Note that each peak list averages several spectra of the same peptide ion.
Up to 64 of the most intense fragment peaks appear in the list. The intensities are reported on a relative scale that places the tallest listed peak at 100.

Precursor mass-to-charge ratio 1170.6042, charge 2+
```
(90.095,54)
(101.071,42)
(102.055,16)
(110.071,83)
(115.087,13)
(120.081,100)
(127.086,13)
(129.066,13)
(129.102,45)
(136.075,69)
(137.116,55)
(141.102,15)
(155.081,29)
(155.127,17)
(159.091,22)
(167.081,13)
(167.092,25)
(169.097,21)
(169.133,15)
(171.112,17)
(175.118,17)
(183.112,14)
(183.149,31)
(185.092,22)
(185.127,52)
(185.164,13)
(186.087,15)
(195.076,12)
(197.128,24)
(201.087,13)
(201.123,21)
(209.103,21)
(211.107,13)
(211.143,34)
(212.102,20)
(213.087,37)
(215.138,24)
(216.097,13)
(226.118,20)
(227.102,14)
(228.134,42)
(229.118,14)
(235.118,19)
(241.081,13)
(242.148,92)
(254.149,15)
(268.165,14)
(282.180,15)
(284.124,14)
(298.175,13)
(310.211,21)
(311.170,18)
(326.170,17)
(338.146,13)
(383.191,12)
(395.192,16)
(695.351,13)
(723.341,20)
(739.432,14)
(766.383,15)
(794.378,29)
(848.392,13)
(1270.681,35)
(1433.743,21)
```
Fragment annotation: 185.127 -> y1 | 242.148 -> y2 | 848.392 -> y7 | 1270.681 -> y11 | 1433.743 -> y12 | 228.134 -> b2 | 723.341 -> b6 | 794.378 -> b7 | 211.107 -> b2-NH3 | 311.170 -> b3-H2O | 695.351 -> a6 | 766.383 -> a7 | 310.211 -> internal PLV | 338.146 -> internal EHA | 101.071 -> Imm-Q | 102.055 -> Imm-E | 110.071 -> Imm-H | 120.081 -> Imm-F | 136.075 -> Imm-Y | 159.091 -> Imm-W
Sequence: VQTQEHAIYPLVISWFADGR(+10)
Assignment confidence: strong, 90%
Mods: a heavy SILAC label on R20
Chemical formula: C102[13C]6H160N24[15N]4O30
Matched intensity: 45%
Bonds covered: 8 of 19
Protein: Phosphoribosylglycinamide formyltransferase (purN, P08179)
Organism: Escherichia coli
Residues the ladder does not order: V1-Q2, T3-H6, P10-I13, S14-D18

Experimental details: Sample origin: Escherichia coli. Tandem mass spectra were obtained by HCD.